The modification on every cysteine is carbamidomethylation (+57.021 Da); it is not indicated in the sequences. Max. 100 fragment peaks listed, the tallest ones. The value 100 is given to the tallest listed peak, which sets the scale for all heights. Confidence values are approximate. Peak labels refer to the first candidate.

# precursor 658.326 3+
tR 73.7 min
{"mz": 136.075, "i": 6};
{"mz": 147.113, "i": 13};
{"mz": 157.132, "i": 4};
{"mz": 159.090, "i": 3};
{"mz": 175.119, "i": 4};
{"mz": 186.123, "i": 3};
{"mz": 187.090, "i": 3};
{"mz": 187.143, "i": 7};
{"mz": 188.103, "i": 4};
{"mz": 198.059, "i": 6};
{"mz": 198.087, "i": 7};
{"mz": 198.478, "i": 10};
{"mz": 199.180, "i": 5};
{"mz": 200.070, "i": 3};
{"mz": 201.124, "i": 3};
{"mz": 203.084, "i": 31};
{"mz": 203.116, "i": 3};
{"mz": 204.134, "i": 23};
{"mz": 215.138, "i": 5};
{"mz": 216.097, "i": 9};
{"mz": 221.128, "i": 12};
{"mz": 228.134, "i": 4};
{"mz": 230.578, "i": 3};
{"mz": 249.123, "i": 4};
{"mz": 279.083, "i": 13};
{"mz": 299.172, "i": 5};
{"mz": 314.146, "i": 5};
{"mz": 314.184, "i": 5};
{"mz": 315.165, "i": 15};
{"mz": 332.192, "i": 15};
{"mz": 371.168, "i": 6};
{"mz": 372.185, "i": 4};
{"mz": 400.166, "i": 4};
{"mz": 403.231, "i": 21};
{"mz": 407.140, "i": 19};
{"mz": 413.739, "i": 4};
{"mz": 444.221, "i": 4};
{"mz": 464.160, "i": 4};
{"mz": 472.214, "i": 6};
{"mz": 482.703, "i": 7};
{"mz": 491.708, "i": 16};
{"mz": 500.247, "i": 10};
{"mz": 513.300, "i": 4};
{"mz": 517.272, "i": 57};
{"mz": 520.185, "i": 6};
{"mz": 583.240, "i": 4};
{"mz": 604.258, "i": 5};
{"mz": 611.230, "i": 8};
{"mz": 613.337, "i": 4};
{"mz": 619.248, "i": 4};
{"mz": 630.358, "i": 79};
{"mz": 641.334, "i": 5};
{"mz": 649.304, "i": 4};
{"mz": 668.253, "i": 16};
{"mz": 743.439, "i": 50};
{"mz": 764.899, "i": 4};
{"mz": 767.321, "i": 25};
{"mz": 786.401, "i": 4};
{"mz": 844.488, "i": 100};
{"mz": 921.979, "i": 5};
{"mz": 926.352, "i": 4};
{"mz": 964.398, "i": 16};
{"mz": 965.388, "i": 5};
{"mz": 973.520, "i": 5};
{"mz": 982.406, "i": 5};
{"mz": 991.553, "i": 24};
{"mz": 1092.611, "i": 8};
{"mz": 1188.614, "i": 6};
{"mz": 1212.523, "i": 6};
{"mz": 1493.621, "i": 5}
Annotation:
844.488  y8
630.358  y6
517.272  y5
743.439  y7
767.321  b7
991.553  y9
204.134  y2
403.231  y4
407.140  b3
964.398  b9-18
668.253  b6
332.192  y3
315.165  y3-17
147.113  y1
279.083  b2
221.128  TF-28 internal
500.247  y5-17
216.097  NT internal
611.230  b5
1092.611  y10
198.087  NT-18 internal
187.143  TL-28 internal
1212.523  b11-18
371.168  NAQG internal
604.258  b6-64
314.146  NAQ internal
314.184  y3-18
982.406  b9
965.388  b9-17
299.172  INA internal
215.138  TL internal
583.240  a5
464.160  b4
372.185  GVNT internal
228.134  IN internal
249.123  TF internal
400.166  b4-64
188.103  NT-28 internal
413.739  y8-18^2+
186.123  y2-18
Best match: MM[Oxidation]QGFGVNTFTLINAQGK
Estimated confidence: 0.60
Other contenders: M[Oxidation]MQGFGVNTFTLINAQGK (confidence 0.40)
The doubt is over which residue is modified.
Protein match: Catalase (SMACR_04557, A0A8S8ZIV8)
Position in protein: 261-278
Taxon: Sordaria macrospora
Observed mass: 1971.956 Da

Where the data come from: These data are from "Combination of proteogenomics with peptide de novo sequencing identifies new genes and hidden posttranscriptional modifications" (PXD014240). Sample from Sordaria macrospora. Sample conditions: strain: R19027 (wild type); genotype: wild type; genome: PRJNA391581; material: mycelium; time: 7 days; medium: BMM liquid medium; method: trypsin digestion, pH 8. Digested with trypsin.